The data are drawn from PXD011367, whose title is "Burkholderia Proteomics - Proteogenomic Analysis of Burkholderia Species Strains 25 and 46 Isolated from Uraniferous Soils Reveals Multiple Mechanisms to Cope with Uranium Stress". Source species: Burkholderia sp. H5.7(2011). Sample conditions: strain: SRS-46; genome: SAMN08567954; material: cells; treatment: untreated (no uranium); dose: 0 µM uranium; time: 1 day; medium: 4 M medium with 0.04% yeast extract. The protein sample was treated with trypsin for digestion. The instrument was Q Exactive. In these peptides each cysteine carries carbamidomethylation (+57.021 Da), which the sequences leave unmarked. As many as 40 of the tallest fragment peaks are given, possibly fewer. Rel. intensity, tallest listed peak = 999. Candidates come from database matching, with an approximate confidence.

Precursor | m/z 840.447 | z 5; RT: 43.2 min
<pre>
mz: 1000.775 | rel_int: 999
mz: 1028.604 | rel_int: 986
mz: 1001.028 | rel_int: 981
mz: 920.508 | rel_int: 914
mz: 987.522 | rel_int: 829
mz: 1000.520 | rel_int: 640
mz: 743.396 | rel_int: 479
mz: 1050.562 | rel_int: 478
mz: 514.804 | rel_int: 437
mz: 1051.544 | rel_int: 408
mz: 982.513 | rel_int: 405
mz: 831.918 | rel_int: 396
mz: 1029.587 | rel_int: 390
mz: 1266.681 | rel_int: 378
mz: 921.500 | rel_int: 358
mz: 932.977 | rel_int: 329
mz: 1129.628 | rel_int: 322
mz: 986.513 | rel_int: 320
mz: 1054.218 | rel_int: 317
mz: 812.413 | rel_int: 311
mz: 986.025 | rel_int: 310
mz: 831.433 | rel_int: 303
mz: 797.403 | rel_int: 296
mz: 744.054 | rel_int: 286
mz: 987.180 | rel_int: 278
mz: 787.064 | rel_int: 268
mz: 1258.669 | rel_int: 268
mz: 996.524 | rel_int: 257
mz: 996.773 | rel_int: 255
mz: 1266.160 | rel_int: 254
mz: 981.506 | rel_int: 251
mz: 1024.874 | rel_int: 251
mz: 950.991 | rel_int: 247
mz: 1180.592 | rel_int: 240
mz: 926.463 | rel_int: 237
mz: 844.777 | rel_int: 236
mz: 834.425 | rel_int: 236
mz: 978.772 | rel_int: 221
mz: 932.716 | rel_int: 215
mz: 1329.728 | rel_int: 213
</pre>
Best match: AQAQGDKLNLSLGFSHPVVHQMPEGVKAETPTQTEIVIK 90%
Modifications: none | Calculated monoisotopic mass: 4197.1892 Da | Intensity explained: 45% | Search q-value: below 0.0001 | Measured neutral mass: 4197.199 Da | Order not fixed by the main ion series: A1-L8, L10-S11, G13-H16, P17-H20, P23-K27, P31-K39
Explained peaks:
1028.604	y9
514.804	y9++
1129.628	y10
1258.669	y11
1329.728	y12
920.508	y17++
986.025	y18++
1266.160	y23++
987.180	y27+++
1024.874	y28+++
812.413	b8
926.463	b9
834.425	b16++
1050.562	b20++
743.396	b21+++
787.064	b22+++
987.522	y27+++ iso1